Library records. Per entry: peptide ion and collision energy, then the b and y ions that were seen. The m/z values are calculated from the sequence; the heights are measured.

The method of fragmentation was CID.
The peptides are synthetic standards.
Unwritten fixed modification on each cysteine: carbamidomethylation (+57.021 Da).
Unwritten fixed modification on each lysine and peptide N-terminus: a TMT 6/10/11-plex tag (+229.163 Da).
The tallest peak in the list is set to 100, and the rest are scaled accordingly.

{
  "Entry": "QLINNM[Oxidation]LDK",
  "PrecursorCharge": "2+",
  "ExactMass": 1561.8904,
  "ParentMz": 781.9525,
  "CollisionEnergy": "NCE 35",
  "mz": [376.276, 471.313, 584.397, 751.422, 1187.629],
  "intensity": [40, 7, 7, 100, 27],
  "ann": ["y(1)", "b(2)", "b(3)", "y(4)", "b(8)"]
}

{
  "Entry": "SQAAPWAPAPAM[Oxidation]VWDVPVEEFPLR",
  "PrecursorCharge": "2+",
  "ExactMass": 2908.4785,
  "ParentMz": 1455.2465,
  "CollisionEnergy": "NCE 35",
  "mz": [445.261, 516.298, 532.324, 587.335, 661.367, 684.388, 790.409, 870.467, 889.478, 941.504, 984.998, 986.531, 1020.517, 1038.557, 1085.599, 1109.594, 1162.083, 1197.601, 1200.626, 1206.647, 1277.684, 1386.705, 1424.719, 1485.774, 1523.788, 1632.809, 1709.867, 1800.899, 1824.894, 1871.936, 1923.963, 1968.989],
  "intensity": [12, 34, 10, 80, 10, 8, 4, 42, 2, 90, 6, 74, 4, 4, 98, 30, 2, 2, 12, 2, 6, 14, 100, 6, 4, 2, 4, 16, 20, 2, 10, 38],
  "ann": ["b(2)", "b(3)", "y(4)", "b(4)", "y(5)", "b(5)", "y(6)", "b(6)", "y(7)", "b(7)", "y(17)++", "y(8)", "y(18)++", "b(8)", "y(9)", "b(9)", "y(20)++", "y(21)++", "y(10)", "b(10)", "b(11)", "y(11)", "b(12)", "y(12)", "b(13)", "y(13)", "b(14)", "y(15)", "b(15)", "y(16)", "b(16)", "y(17)"]
}

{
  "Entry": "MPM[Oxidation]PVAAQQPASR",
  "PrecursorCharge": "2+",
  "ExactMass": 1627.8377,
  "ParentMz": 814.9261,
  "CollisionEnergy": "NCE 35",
  "mz": [333.188, 361.211, 634.824, 1024.553, 1268.642],
  "intensity": [20, 80, 40, 60, 100],
  "ann": ["y(3)", "b(1)", "y(12)++", "y(10)", "y(12)"]
}

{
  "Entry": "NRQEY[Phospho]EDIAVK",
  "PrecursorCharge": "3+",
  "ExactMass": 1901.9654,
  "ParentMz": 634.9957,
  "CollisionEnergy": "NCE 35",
  "mz": [250.661, 314.690, 344.213, 376.276, 379.211, 475.344, 500.314, 546.381, 565.247, 573.786, 622.761, 628.373, 659.465, 679.303, 714.822, 757.415, 764.356, 774.492, 780.387, 903.535, 1129.488, 1146.565, 1244.515, 1428.636],
  "intensity": [4, 5, 2, 40, 14, 57, 7, 67, 30, 18, 100, 1, 57, 72, 52, 2, 24, 11, 3, 3, 2, 3, 2, 1],
  "ann": ["b(2)++", "b(3)++", "b(1)", "y(1)", "b(4)++", "y(2)", "b(2)", "y(3)", "b(6)++", "y(7)++", "b(7)++", "b(3)", "y(4)", "b(8)++", "b(9)++", "b(4)", "b(10)++", "y(5)", "y(10)++", "y(6)", "b(6)", "y(7)", "b(7)", "b(9)"]
}

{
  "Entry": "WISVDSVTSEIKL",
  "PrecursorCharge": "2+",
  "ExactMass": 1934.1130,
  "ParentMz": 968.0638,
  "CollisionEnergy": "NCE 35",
  "mz": [416.250, 489.360, 529.334, 602.444, 610.850, 616.366, 715.434, 731.486, 760.443, 818.518, 830.461, 902.516, 917.493, 919.566, 1016.561, 1018.635, 1105.667, 1117.609, 1204.641, 1220.694, 1319.762, 1333.684, 1406.794, 1446.768, 1519.878],
  "intensity": [30, 21, 32, 23, 1, 20, 14, 8, 1, 19, 91, 100, 15, 37, 13, 9, 79, 11, 4, 36, 14, 17, 42, 14, 25],
  "ann": ["b(1)", "y(2)", "b(2)", "y(3)", "y(9)++", "b(3)", "b(4)", "y(4)", "y(12)++", "y(5)", "b(5)", "b(12)++", "b(6)", "y(6)", "b(7)", "y(7)", "y(8)", "b(8)", "b(9)", "y(9)", "y(10)", "b(10)", "y(11)", "b(11)", "y(12)"]
}